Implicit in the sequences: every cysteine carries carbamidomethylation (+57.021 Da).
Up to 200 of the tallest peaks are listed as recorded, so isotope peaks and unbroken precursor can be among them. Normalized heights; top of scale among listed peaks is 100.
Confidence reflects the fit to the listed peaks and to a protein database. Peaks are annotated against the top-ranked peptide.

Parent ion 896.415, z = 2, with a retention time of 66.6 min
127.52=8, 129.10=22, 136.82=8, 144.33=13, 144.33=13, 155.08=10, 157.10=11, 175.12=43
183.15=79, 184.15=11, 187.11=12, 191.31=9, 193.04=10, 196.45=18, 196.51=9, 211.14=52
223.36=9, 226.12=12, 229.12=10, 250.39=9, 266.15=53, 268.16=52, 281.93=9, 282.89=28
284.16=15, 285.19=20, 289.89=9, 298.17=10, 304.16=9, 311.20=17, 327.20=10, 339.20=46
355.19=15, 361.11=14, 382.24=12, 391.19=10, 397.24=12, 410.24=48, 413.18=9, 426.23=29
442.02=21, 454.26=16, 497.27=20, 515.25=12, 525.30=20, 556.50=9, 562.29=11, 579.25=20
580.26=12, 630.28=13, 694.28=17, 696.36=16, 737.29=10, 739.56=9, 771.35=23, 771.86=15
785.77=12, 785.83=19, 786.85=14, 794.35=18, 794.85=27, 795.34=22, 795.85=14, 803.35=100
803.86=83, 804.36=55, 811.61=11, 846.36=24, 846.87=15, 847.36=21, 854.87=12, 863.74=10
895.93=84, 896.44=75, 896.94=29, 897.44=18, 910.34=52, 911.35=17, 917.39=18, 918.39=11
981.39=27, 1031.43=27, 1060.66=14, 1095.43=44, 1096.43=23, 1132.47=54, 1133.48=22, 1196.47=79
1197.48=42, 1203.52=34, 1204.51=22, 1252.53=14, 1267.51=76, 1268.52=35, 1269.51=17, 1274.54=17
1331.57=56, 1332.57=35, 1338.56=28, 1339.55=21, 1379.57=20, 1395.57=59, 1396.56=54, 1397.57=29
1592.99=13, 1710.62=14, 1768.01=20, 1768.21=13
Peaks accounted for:
y_1: 175.12
y_2: 304.16
y_4: 579.25
y_5: 694.28
y_7: 910.34
y_8: 981.39
y_9: 1095.43
y_10: 1196.47
y_11: 1267.51
y_12: 1338.56
y_13: 1395.57
y_15++: 803.35
y_16++: 846.87
b_2: 187.11
b_3: 284.16
b_4: 397.24
b_5: 454.26
b_6: 525.30
y_4-CH4SO: 515.25
y_5-CH4SO: 630.28
y_7-CH4SO: 846.36
y_8-CH4SO: 917.39
y_9-CH4SO: 1031.43
y_10-CH4SO: 1132.47
y_11-CH4SO: 1203.52
y_12-CH4SO: 1274.54
y_13-CH4SO: 1331.57
y_15-CH4SO++: 771.35
y_15-H2O++: 794.35
b_3-H2O: 266.15
PLG internal: 268.16
SPL internal: 298.17
PLGA internal: 339.20
SPLG internal: 355.19
PLGAA internal: 410.24
y_4 isotope: 580.26
y_15-CH4SO++ isotope: 771.86
y_15-H2O++ isotope: 794.85
y_15++ isotope: 803.86
y_15++ 2nd isotope: 804.36
y_16++ isotope: 847.36
y_7 isotope: 911.35
y_8-CH4SO isotope: 918.39
y_9 isotope: 1096.43
y_10-CH4SO isotope: 1133.48
y_10 isotope: 1197.48
y_11-CH4SO isotope: 1204.51
y_11 isotope: 1268.52
y_11 2nd isotope: 1269.51
y_13-CH4SO isotope: 1332.57
y_12 isotope: 1339.55
y_13 isotope: 1396.56
y_13 2nd isotope: 1397.57
Likeliest peptide: VSPLGAATNASEDQM(ox)ER
Confidence in the match: 0.99
PTMs: oxidation on M15 | Formula: C71H118N22O30S | Bonds covered: 14 of 16 | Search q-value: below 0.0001 | From protein: Aminopeptidase like 1 (NPEPL1, A0A671YI76) | Taxon: Sparus aurata | Measured neutral mass: 1790.815 Da

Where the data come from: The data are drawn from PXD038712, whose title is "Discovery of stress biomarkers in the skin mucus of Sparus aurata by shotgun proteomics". The sample was prepared from Sparus aurata. The digest was prepared with trypsin. Measured on Q Exactive.